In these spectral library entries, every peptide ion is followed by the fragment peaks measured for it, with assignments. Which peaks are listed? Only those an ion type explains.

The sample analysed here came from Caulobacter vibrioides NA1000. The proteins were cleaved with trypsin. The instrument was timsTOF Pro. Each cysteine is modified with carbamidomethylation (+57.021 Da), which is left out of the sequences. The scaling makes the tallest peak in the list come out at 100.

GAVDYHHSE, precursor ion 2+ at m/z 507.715
787.305=100% y6;672.272=64% y5;372.151=39% y3;
394.155=31% y6^2;769.299=26% y6-H2O;525.222=24% int YHHS;
886.365=20% y7;643.284=15% b6
Chance of being right: 99%

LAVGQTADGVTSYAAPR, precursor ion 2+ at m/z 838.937
1492.738=100% y15;1036.498=88% y10;765.385=79% y7;
1208.588=67% y12;921.482=49% y9;664.339=40% y6;
697.331=35% y14^2;756.390=34% b8;1107.537=30% y11;
1393.682=26% y14;738.362=25% y15-NH3^2;577.315=22% y5;
912.495=19% b10
Chance of being right: 99%

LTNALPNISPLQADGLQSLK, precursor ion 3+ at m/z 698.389
585.329=100% y11^2;831.453=99% y8;513.299=66% b5;
628.844=56% y12^2;400.216=52% b4;790.927=42% y15^2;
724.395=41% b7;645.394=39% y6;495.289=34% b5-H2O;
496.268=34% b5-NH3;760.417=34% y7;1693.952=33% y16;
959.516=32% y9;329.178=29% b3;475.288=25% y4;
1169.651=23% y11;412.215=18% int PNIS;311.174=17% b3-H2O;
426.234=16% int SPLQ;471.255=16% y9-H2O^2
Chance of being right: 99%

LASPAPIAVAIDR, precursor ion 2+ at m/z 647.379
854.508=100% y8;1022.597=75% y10;1109.629=70% y11;
644.371=24% y6;925.548=22% y9;1091.615=18% y11-H2O;
757.452=9% y7;474.266=8% y4;440.248=7% b5;
256.126=5% int ASP;1162.656=4% y12-H2O;272.159=4% b3;
573.336=4% y5;238.117=3% int ASP-H2O;403.230=3% y3;
422.236=2% b5-H2O;369.212=2% b4;412.253=2% a5;
282.179=2% int API;1180.666=2% y12;290.142=2% y2;
650.382=2% b7;379.234=1% y7^2;452.286=1% int PIAVA;
381.247=1% int PIAV;537.300=1% b6;327.165=1% int ASPA;
721.427=1% b8
Chance of being right: 99%

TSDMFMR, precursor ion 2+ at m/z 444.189
699.291=100% y5;584.265=86% y4;786.323=76% y6;
768.318=13% y6-H2O;306.159=11% y2;289.130=11% y2-NH3;
453.225=9% y3;394.142=9% int DMF;436.195=5% y3-NH3;
279.114=4% int MF
Chance of being right: 99%